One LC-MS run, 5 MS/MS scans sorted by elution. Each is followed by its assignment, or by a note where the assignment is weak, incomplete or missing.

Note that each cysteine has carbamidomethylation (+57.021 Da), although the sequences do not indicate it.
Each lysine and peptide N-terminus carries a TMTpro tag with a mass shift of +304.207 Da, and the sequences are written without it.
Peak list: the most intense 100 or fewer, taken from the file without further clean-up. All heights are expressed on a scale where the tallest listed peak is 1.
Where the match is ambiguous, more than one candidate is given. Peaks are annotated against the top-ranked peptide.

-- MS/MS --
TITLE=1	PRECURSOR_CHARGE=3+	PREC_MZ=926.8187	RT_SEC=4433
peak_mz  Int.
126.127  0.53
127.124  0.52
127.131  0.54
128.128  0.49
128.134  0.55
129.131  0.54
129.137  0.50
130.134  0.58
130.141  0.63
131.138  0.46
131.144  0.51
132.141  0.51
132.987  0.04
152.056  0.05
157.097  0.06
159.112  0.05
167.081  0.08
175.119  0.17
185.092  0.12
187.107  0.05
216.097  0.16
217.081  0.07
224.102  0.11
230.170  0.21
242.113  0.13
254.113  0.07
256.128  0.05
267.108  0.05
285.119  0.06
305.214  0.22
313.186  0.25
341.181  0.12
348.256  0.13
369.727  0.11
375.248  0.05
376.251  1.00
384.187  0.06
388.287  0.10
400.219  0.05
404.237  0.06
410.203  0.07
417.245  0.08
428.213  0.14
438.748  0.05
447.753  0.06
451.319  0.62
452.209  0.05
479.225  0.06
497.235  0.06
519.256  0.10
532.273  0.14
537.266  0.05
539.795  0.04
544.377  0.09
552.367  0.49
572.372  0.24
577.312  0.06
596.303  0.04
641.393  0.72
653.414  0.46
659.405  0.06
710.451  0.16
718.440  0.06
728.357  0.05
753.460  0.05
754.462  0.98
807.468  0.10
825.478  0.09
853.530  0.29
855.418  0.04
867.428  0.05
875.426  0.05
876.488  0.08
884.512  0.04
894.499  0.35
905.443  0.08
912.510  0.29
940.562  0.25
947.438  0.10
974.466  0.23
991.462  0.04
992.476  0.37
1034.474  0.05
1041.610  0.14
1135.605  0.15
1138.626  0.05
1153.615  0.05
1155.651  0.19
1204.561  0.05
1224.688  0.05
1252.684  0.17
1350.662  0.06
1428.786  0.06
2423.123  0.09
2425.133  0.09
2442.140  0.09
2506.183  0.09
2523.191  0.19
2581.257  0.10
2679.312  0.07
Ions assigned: 126.127 (reporter ion) | 127.124 (reporter ion) | 127.131 (reporter ion) | 128.128 (reporter ion) | 128.134 (reporter ion) | 129.131 (reporter ion) | 129.137 (reporter ion) | 130.134 (reporter ion) | 130.141 (reporter ion) | 131.138 (reporter ion) | 131.144 (reporter ion) | 132.141 (reporter ion) | 157.097 (internal GV) | 159.112 (internal VS-CO) | 167.081 (internal PS-H2O) | 185.092 (internal PS) | 187.107 (internal VS) | 216.097 (internal NT) | 224.102 (internal PSG-H2O) | 242.113 (internal PSG) | 305.214 (whole tag) | 341.181 (internal PSGV) | 348.256 (a1) | 376.251 (b1) | 428.213 (internal PSGVS) | 451.319 (y1) | 544.377 (a3) | 552.367 (y2) | 572.372 (b3) | 641.393 (b4-H3PO4) | 653.414 (y3) | 754.462 (y4) | 825.478 (b6-H3PO4) | 853.530 (y5) | 905.443 (b6-H2O) | 912.510 (b7-H3PO4) | 940.562 (y6) | 992.476 (b7-H2O) | 1041.610 (y7) | 1138.626 (y8-NH3) | 1153.615 (b10-H3PO4) | 1155.651 (y8) | 1252.684 (b11-H3PO4) | 1350.662 (b11) | 1428.786 (y11)
Peptide: APVS[+79.9663]PSSPSGVSSVNTSVTTTK
Certainty: strong
Next best: none

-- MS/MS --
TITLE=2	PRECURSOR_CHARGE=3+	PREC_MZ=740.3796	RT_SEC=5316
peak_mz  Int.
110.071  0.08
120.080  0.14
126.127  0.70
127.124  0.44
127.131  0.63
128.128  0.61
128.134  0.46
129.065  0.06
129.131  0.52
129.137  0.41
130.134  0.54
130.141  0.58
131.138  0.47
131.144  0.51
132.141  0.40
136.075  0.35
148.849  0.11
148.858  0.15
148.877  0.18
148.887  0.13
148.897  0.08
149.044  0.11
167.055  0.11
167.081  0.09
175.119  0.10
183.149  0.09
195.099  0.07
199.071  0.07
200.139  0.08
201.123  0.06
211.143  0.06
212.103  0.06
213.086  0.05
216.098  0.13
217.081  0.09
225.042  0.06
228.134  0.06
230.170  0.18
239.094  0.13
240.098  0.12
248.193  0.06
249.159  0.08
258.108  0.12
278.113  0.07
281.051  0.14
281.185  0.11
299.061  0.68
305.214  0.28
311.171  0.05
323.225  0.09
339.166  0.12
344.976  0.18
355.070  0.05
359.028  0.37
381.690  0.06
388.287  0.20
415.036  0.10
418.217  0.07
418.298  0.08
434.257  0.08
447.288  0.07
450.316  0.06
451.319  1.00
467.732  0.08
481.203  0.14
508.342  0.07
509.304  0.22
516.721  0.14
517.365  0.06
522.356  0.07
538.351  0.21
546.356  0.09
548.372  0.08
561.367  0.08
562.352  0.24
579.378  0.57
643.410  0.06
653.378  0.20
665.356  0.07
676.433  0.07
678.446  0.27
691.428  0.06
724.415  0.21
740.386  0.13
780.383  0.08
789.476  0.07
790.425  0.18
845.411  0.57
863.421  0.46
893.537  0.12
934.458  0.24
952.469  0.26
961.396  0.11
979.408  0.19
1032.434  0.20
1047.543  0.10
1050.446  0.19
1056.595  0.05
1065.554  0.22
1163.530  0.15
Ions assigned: 120.080 (immonium F) | 126.127 (reporter ion) | 127.124 (reporter ion) | 127.131 (reporter ion) | 128.128 (reporter ion) | 128.134 (reporter ion) | 129.131 (reporter ion) | 129.137 (reporter ion) | 130.134 (reporter ion) | 130.141 (reporter ion) | 131.138 (reporter ion) | 131.144 (reporter ion) | 132.141 (reporter ion) | 136.075 (immonium Y) | 305.214 (whole tag) | 451.319 (y1) | 509.304 (b2) | 561.367 (y2-H2O) | 562.352 (y2-NH3) | 579.378 (y2) | 665.356 (b4-H3PO4) | 678.446 (y3) | 780.383 (b5-H3PO4) | 789.476 (y4-NH3) | 893.537 (y5) | 952.469 (b7-H3PO4) | 961.396 (b6-H2O) | 979.408 (b6) | 1032.434 (b7-H2O) | 1050.446 (b7) | 1056.595 (y6) | 1065.554 (b8-H3PO4) | 1163.530 (b8)
Peptide: GFSS[+79.9663]DTALYSQVQK
Certainty: weak
Next best: GFS[+79.9663]SDTALYSQVQK (weak)
Localization is not certain.

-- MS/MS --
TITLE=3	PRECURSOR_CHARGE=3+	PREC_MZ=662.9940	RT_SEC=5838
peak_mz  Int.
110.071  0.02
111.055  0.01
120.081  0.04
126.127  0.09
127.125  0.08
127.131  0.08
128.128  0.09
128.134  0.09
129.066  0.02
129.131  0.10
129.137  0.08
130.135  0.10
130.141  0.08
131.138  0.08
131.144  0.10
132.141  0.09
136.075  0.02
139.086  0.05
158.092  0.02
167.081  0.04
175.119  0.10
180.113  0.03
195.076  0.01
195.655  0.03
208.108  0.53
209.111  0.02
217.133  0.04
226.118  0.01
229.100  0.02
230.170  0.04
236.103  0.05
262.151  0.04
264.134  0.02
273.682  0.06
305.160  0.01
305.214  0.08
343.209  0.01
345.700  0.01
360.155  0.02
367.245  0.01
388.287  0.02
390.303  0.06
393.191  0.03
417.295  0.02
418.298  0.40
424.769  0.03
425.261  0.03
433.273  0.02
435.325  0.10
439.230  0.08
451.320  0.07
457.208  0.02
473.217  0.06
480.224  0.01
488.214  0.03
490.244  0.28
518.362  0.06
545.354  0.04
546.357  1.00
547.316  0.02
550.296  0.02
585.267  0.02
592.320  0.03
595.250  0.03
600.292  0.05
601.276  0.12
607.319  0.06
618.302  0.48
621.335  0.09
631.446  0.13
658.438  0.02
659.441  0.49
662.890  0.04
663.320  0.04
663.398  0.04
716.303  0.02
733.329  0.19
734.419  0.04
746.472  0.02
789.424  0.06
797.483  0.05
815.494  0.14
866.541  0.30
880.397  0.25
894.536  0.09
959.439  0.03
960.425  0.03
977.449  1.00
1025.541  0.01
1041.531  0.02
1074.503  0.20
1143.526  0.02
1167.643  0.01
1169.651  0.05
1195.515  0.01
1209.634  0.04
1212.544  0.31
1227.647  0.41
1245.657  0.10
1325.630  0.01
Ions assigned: 120.081 (immonium F) | 126.127 (reporter ion) | 127.125 (reporter ion) | 127.131 (reporter ion) | 128.128 (reporter ion) | 128.134 (reporter ion) | 129.131 (reporter ion) | 129.137 (reporter ion) | 130.135 (reporter ion) | 130.141 (reporter ion) | 131.138 (reporter ion) | 131.144 (reporter ion) | 132.141 (reporter ion) | 158.092 (y1-NH3) | 175.119 (y1) | 226.118 (internal QP) | 229.100 (internal PM) | 262.151 (y2) | 305.214 (whole tag) | 360.155 (internal PFD) | 390.303 (a1) | 393.191 (y3) | 418.298 (b1) | 457.208 (internal PPFD) | 473.217 (y4-NH3) | 480.224 (y8-H2O^2+) | 488.214 (internal PFDQ) | 490.244 (y4) | 518.362 (a2) | 546.357 (b2) | 585.267 (internal PPFDQ) | 600.292 (y5-H2O) | 601.276 (y5-NH3) | 618.302 (y5) | 631.446 (a3) | 659.441 (b3) | 716.303 (y6-NH3) | 733.329 (y6) | 746.472 (b4) | 815.494 (b5-H3PO4) | 880.397 (y7) | 959.439 (y8-H2O) | 960.425 (y8-NH3) | 977.449 (y8) | 1074.503 (y9) | 1143.526 (y10-H3PO4)
Peptide: LQISS[+79.9663]PPFDQPMSR
Certainty: very strong
Next best: none

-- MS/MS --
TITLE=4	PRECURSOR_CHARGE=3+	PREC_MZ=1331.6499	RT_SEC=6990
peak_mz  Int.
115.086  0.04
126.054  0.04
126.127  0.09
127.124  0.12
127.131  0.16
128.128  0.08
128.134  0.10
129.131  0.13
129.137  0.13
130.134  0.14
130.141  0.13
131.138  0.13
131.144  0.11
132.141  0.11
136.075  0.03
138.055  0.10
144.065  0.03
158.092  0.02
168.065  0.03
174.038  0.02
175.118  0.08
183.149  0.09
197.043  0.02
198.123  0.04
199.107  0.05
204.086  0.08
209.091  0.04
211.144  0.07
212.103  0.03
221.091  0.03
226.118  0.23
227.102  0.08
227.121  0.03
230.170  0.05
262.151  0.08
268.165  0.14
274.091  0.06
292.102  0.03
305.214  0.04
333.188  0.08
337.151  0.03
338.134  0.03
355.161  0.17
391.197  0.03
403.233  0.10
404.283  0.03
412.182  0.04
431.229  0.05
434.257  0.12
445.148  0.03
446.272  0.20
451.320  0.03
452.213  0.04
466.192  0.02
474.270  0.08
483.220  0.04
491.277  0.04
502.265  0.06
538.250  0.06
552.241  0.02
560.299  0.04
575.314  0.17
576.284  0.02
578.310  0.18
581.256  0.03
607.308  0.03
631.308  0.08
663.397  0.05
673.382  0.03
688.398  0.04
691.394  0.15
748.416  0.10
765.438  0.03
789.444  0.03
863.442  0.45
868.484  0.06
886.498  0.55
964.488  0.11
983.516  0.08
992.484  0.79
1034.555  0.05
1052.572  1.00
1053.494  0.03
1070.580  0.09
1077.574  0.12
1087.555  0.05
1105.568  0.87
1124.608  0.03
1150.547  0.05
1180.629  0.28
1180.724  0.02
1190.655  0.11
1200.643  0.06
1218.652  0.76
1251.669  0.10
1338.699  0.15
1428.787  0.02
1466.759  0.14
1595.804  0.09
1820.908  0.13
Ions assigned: 126.127 (reporter ion) | 127.124 (reporter ion) | 127.131 (reporter ion) | 128.128 (reporter ion) | 128.134 (reporter ion) | 129.131 (reporter ion) | 129.137 (reporter ion) | 130.134 (reporter ion) | 130.141 (reporter ion) | 131.138 (reporter ion) | 131.144 (reporter ion) | 132.141 (reporter ion) | 136.075 (immonium Y) | 158.092 (y1-NH3) | 175.118 (y1) | 183.149 (internal LP-CO) | 198.123 (internal PQ-CO) | 199.107 (internal PT) | 209.091 (internal EP-H2O) | 211.144 (internal LP) | 221.091 (internal GY) | 226.118 (internal PQ) | 227.102 (internal EP) | 227.121 (internal PQ M+1) | 262.151 (y2) | 268.165 (internal PLG) | 305.214 (whole tag) | 333.188 (y3) | 337.151 (internal EPQ-H2O) | 355.161 (internal EPQ) | 412.182 (internal PQEG) | 431.229 (internal PLGY) | 434.257 (b1) | 446.272 (y4) | 452.213 (internal PEPQ) | 483.220 (internal PQEGA) | 491.277 (b2) | 502.265 (internal PLGYA) | 560.299 (b3-H2O) | 575.314 (y5) | 578.310 (b3) | 581.256 (internal PEPQE) | 631.308 (internal PLGYAE) | 663.397 (a4) | 673.382 (b4-H2O) | 688.398 (y6) | 691.394 (b4) | 748.416 (b5) | 789.444 (y7) | 863.442 (b6) | 868.484 (y8-H2O) | 886.498 (y8) | 964.488 (a7) | 992.484 (b7) | 1052.572 (y10-H3PO4) | 1053.494 (y9) | 1077.574 (a8) | 1087.555 (b8-H2O) | 1105.568 (b8) | 1150.547 (y10) | 1180.629 (y12-H3PO4) | 1190.655 (a9) | 1200.643 (b9-H2O) | 1218.652 (b9) | 1251.669 (y13-H3PO4) | 1338.699 (y14-H3PO4) | 1428.787 (b11) | 1466.759 (y16-H3PO4) | 1595.804 (y17-H3PO4) | 1820.908 (y19-H3PO4)
Peptide: EGSLGDELLPLGYAEPEPQEGASAGAPS[+79.9663]PTLELASR
Certainty: very strong
Next best: none

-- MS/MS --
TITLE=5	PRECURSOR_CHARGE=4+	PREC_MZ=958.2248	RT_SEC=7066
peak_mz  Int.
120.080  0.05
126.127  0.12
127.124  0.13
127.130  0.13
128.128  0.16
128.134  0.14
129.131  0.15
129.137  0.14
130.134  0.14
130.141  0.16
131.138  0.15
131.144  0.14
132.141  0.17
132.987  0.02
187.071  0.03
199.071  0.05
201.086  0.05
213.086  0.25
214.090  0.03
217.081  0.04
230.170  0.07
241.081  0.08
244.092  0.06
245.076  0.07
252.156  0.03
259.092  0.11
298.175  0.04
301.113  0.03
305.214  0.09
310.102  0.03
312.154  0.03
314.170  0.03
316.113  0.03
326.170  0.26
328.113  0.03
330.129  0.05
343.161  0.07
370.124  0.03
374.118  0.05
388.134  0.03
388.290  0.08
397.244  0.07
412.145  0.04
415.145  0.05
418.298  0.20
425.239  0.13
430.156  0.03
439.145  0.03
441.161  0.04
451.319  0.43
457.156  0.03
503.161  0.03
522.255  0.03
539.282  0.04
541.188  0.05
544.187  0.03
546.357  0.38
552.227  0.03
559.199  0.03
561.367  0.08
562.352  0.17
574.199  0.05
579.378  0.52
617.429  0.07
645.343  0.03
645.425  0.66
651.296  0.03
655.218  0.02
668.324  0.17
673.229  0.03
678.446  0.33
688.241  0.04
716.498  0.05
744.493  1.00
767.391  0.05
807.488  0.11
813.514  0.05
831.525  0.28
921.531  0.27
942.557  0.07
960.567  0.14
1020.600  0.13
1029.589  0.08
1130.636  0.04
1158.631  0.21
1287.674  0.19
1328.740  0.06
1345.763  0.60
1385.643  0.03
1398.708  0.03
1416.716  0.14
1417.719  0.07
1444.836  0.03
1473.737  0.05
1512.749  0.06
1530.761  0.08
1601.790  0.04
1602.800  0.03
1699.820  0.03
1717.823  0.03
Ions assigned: 126.127 (reporter ion) | 127.124 (reporter ion) | 127.130 (reporter ion) | 128.128 (reporter ion) | 128.134 (reporter ion) | 129.131 (reporter ion) | 129.137 (reporter ion) | 130.134 (reporter ion) | 130.141 (reporter ion) | 131.138 (reporter ion) | 131.144 (reporter ion) | 132.141 (reporter ion) | 187.071 (internal EG) | 199.071 (internal SE-H2O) | 201.086 (internal EA) | 213.086 (internal PD) | 214.090 (internal PD M+1) | 217.081 (internal SE) | 241.081 (internal EE-H2O) | 244.092 (internal NE) | 245.076 (internal DE) | 259.092 (internal EE) | 301.113 (internal GGAD) | 305.214 (whole tag) | 312.154 (internal VPD) | 314.170 (internal EAL) | 316.113 (internal EEG) | 326.170 (internal PDI) | 330.129 (internal EEA) | 343.161 (internal VNE) | 370.124 (internal EEE-H2O) | 374.118 (internal DEE) | 388.134 (internal EEE) | 418.298 (b1) | 425.239 (internal LVPD) | 451.319 (y1) | 503.161 (internal DEEE) | 539.282 (internal PDIVN) | 546.357 (b2) | 561.367 (y2-H2O) | 562.352 (y2-NH3) | 579.378 (y2) | 617.429 (a3) | 645.425 (b3) | 668.324 (internal PDIVNE) | 678.446 (y3) | 716.498 (a4) | 744.493 (b4) | 807.488 (y4) | 813.514 (b5-H2O) | 831.525 (b5) | 921.531 (y5) | 942.557 (b6-H2O) | 960.567 (b6) | 1020.600 (y6) | 1029.589 (b7-H3PO4) | 1158.631 (b8-H3PO4) | 1287.674 (b9-H3PO4) | 1328.740 (y9-NH3) | 1345.763 (y9) | 1385.643 (b9) | 1416.716 (b10-H3PO4) | 1417.719 (b10-H3PO4 M+1) | 1444.836 (y10) | 1473.737 (b11-H3PO4) | 1530.761 (b12-H3PO4) | 1601.790 (b13-H3PO4) | 1602.800 (b13-H3PO4 M+1)
Peptide: LQVVSES[+79.9663]EEEGGADEEEALVPDIVNEVQK
Certainty: very strong
Next best: none

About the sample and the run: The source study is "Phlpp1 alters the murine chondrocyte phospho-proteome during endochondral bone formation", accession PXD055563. Sample from Mus musculus. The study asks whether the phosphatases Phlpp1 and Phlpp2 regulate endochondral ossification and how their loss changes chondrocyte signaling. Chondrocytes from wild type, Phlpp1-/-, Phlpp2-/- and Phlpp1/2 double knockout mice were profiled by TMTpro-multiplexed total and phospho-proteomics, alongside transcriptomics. Recorded for this sample: material: chondrocytes; extract: phosphopeptide enriched (Fe-NTA); fraction: 12. The peptides come from proteins digested with trypsin. Data acquired on Orbitrap Fusion Lumos.